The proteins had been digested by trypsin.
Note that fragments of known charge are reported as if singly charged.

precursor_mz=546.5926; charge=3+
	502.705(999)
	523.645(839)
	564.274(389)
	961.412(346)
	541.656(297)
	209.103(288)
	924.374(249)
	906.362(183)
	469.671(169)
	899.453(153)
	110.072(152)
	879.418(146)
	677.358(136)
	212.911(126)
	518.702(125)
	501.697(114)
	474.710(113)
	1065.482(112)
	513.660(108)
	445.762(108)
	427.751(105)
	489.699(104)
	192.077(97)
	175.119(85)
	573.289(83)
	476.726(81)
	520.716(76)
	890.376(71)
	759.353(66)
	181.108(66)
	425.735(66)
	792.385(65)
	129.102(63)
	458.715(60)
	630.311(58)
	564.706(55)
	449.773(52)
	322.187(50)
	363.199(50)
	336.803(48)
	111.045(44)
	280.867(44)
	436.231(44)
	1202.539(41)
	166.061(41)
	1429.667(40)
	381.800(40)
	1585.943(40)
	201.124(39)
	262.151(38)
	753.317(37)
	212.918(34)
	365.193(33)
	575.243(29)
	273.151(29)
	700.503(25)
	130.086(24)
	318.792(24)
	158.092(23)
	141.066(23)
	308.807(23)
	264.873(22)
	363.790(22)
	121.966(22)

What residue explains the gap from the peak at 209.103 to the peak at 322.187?
A gap of 113.084 fits leucine or isoleucine (L/I), residue mass 113.084.

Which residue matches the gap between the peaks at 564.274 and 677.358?
Difference 113.084, in line with leucine or isoleucine (L/I) (residue mass 113.084).

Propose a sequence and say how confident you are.
AHINHGESDINSTSR
P(correct): 99%
Alternatives: none close

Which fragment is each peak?
110.072 is imm H | 158.092 is y1-NH3+ | 175.119 is y1+ | 181.108 is a2+ | 209.103 is b2+ | 262.151 is y2+ | 322.187 is b3+ | 363.199 is y3+ | 365.193 is HIN internal | 436.231 is b4+ | 564.274 is y5+ | 573.289 is b5+ | 630.311 is b6+ | 677.358 is y6+ | 759.353 is b7+ | 792.385 is y7+ | 879.418 is y8+ | 961.412 is b9+ | 1065.482 is y10+ | 1202.539 is y11+ | 1429.667 is y13+

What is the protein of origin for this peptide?
non-specific serine/threonine protein kinase (LOC104246125, A0A1U7YE01, Nicotiana sylvestris), residues 152 to 166; the same sequence is also encoded elsewhere (other genes: 1).